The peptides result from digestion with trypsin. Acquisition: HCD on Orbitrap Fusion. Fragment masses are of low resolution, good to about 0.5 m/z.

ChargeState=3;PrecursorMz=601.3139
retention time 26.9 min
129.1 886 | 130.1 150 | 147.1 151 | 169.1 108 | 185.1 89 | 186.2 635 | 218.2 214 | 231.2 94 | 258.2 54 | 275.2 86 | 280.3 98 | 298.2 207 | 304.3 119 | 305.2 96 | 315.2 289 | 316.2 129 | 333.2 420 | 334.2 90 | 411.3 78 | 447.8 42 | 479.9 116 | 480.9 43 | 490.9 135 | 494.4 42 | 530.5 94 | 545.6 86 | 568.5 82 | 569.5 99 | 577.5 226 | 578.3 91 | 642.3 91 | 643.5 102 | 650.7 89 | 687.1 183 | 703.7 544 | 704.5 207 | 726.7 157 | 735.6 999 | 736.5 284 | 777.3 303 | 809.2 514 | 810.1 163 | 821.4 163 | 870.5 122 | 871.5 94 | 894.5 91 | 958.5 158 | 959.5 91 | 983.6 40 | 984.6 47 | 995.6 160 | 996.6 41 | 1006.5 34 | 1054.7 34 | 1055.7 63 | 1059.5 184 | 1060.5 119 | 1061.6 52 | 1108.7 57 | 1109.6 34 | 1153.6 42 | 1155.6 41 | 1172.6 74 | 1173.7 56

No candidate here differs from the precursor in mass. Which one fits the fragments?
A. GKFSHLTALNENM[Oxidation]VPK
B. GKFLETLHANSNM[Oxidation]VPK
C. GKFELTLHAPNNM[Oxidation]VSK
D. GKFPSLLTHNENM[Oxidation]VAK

Select D (GKFPSLLTHNENM[Oxidation]VAK). b and y ions matched to peaks: 6 for A, 5 for B, 7 for C and 18 for D.

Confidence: confident
Peaks accounted for: 129.1 y(1)-H2O, 147.1 y(1), 169.1 b(2)-NH3, 186.2 b(2), 218.2 y(2), 315.2 b(3)-H2O, 333.2 b(3), 411.3 y(7)^2, 479.9 y(8)^2, 530.5 y(9)^2, 578.3 y(5), 643.5 y(11)^2, 687.1 y(12)^2, 735.6 y(13)^2, 809.2 y(14)^2, 821.4 y(7), 958.5 y(8), 959.5 y(8) M+1, 1059.5 y(9), 1060.5 y(9) M+1, 1155.6 y(10)-NH3, 1172.6 y(10), 1173.7 y(10) M+1